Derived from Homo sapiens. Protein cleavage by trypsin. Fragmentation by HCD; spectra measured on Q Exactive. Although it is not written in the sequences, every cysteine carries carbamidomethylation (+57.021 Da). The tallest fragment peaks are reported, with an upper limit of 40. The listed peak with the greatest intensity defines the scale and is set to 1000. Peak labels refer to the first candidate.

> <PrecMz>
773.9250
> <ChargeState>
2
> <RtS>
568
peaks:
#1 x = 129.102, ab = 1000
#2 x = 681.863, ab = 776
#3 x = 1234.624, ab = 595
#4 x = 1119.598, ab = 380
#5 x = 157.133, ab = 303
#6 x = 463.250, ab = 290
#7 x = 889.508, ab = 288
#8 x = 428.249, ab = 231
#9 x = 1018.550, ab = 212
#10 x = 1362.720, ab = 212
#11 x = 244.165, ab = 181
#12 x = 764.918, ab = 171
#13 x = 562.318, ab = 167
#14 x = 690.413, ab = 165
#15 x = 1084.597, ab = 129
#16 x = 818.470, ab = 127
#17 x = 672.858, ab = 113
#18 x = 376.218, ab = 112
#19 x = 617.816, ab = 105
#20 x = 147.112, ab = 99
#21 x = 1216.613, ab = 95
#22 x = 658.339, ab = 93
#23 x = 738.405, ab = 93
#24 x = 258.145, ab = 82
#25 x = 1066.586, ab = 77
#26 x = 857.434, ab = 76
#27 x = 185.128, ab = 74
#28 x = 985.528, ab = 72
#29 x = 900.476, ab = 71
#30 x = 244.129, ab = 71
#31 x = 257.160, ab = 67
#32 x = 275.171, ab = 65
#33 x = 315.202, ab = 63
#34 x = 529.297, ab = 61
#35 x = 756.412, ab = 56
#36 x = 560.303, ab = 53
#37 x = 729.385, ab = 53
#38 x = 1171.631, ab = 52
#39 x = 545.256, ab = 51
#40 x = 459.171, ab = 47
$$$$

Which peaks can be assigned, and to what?
129.102 -> y1-H2O; 147.112 -> y1; 157.133 -> a2; 185.128 -> b2; 244.129 -> internal KD; 257.160 -> y2-H2O; 258.145 -> y2-NH3; 275.171 -> y2; 315.202 -> internal KVS; 376.218 -> y3; 428.249 -> b4; 463.250 -> y4; 529.297 -> b5; 560.303 -> y10^2; 562.318 -> y5; 617.816 -> y11^2; 658.339 -> b6; 672.858 -> y12-H2O^2; 681.863 -> y12^2; 690.413 -> y6; 738.405 -> y13^2; 764.918 -> parent-H2O^2; 818.470 -> y7; 857.434 -> b8; 889.508 -> y8; 985.528 -> b9; 1018.550 -> y9; 1066.586 -> b10-H2O; 1084.597 -> b10; 1119.598 -> y10; 1171.631 -> b11; 1216.613 -> y11-H2O; 1234.624 -> y11; 1362.720 -> y12

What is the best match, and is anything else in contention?
#1 AIKDTEAQKVSTQK [high]

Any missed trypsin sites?
Total missed: 2 (after K3 and K9).

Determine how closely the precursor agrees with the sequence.
The theoretical value, m/z 773.9254, yields a relative error of -0.5 ppm.